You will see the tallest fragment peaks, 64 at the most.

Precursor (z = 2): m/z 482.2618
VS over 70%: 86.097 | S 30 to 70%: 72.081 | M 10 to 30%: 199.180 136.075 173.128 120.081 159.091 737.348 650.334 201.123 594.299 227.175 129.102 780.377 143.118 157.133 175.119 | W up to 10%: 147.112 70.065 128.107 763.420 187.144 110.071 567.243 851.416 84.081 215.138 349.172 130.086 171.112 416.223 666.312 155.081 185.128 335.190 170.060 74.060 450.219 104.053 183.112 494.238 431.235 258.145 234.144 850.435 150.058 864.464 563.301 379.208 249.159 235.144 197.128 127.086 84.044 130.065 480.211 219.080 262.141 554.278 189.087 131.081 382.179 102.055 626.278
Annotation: 147.112 = y(1), 262.141 = y(2), 349.172 = y(3), 480.211 = y(4), 567.243 = y(5), 666.312 = y(6), 737.348 = y(7), 850.435 = y(8), 227.175 = b(2), 129.102 = y(1)-H2O, 130.086 = y(1)-NH3, 199.180 = a(2), 258.145 = internal AVS, 72.081 = Imm-V, 84.081 = Imm-K-NH3, 86.097 = Imm-L/I, 104.053 = Imm-M
What it could be: {"ILAVSMSDK": "99%"}
Molecular formula: C41H74N10O14S
Intensity explained: 44%
Protein match: Complement C3 (C3, P01024)
Position in protein: 804-812
Taxon: Homo sapiens
Measured neutral mass: 962.509 Da
Termini: one end was not made by the enzyme
Order not shown by the fragments: none

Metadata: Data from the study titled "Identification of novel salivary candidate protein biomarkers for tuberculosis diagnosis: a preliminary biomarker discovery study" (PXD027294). Sample: Homo sapiens. Experimental condition: material: saliva. Digestion enzyme: trypsin. The instrument was Q Exactive, and the fragmentation method was HCD.